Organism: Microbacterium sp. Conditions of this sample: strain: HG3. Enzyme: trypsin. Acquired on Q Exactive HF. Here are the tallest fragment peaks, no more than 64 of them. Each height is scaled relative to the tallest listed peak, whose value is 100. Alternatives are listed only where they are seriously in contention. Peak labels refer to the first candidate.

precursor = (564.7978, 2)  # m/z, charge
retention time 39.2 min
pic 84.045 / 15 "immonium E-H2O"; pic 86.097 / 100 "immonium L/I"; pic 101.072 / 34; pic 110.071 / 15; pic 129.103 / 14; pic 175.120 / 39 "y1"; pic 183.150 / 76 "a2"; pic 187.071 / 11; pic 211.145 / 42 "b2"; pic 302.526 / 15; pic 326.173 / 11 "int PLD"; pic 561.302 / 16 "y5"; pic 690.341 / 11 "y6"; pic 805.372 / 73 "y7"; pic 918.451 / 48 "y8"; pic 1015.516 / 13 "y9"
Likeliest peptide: IPLDEVESAR (0.99)
Mods: none | Formula: C48H81N13O18 | Calculated mass: 1127.5823 Da | Precursor mass error: -1.1 ppm | Measured neutral mass: 1127.581 Da | Stretches of unproven order: V6-A9